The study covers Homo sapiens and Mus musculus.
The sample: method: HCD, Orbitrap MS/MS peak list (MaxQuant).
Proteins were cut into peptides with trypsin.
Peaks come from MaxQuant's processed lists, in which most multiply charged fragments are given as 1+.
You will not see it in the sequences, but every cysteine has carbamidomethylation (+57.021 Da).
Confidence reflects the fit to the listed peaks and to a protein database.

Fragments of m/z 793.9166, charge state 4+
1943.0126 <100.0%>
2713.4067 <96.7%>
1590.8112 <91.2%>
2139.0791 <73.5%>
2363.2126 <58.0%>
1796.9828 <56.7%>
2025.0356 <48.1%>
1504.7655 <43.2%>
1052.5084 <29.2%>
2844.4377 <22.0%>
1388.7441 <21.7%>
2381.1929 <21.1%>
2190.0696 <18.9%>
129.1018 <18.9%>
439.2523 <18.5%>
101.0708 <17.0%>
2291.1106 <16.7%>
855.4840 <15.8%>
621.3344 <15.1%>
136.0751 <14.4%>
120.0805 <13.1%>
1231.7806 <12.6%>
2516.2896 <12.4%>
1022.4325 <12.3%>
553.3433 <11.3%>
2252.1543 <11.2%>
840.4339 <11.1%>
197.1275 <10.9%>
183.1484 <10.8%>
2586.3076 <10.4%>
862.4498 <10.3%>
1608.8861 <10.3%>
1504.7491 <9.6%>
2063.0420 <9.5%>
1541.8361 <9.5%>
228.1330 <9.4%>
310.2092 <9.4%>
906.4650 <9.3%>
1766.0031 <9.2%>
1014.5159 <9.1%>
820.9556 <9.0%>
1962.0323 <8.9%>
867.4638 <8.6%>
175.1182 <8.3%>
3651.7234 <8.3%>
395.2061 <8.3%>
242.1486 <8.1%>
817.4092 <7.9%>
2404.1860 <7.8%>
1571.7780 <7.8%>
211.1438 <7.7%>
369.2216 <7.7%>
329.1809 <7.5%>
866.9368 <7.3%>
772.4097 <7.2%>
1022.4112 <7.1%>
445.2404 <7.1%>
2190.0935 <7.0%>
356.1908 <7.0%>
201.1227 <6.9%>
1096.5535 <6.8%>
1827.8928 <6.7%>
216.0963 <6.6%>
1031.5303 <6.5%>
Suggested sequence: none found
Measured neutral mass: 3171.637 Da